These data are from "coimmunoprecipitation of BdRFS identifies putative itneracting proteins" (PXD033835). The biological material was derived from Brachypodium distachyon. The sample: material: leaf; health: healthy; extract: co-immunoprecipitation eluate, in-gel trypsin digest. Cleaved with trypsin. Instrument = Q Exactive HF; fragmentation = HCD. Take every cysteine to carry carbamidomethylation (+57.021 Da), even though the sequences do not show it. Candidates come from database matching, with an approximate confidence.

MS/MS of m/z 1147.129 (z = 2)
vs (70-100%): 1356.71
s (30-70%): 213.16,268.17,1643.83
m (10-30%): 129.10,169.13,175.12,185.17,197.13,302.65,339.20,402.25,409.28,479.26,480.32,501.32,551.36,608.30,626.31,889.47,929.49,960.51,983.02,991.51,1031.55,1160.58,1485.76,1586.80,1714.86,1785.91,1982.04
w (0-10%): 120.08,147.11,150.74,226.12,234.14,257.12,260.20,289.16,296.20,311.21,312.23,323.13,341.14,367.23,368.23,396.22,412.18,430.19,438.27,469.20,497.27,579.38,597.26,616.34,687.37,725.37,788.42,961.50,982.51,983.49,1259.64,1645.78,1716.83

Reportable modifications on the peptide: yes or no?
No.

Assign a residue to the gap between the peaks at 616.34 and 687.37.
gap=71.03; residue=alanine (A); residue mass=71.04

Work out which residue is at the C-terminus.
Arginine (R)

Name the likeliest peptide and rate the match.
VLVPVAAGTEPVEAATTADVLNR
Match confidence: high, 99%

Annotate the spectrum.
y1 = 175.12, y2 = 289.16, y3 = 402.25, y4 = 501.32, y5 = 616.34, y6 = 687.37, y7 = 788.42, y8 = 889.47, y9 = 960.51, y10 = 1031.55, y11 = 1160.58, y12 = 1259.64, y13 = 1356.71, y14 = 1485.76, y15 = 1586.80, y16 = 1643.83, y17 = 1714.86, y18 = 1785.91, y20 = 1982.04, y20++ = 991.51, b2 = 213.16, b3 = 312.23, b4 = 409.28, b6 = 579.38, y20-H2O++ = 982.51, y20-NH3++ = 983.02, a2 = 185.17, VP-CO internal = 169.13, VP internal = 197.13, PVA internal = 268.17, VPV internal = 296.20, PVAA internal = 339.20, VPVA internal = 367.23, PVAAG internal = 396.22, PVAAGT internal = 497.27

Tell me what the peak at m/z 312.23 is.
For m/z 312.23, the assignment is b3: the first 3 residues (VLV), charge 1+.

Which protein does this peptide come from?
DJ-1/PfpI domain-containing protein (LOC100825193, I1HDA7), residues 32 to 54.

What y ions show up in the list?
y1, y2, y3, y4, y5, y6, y7, y8, y9, y10, y11, y12, y13, y14, y15, y16, y17, y18 and y20.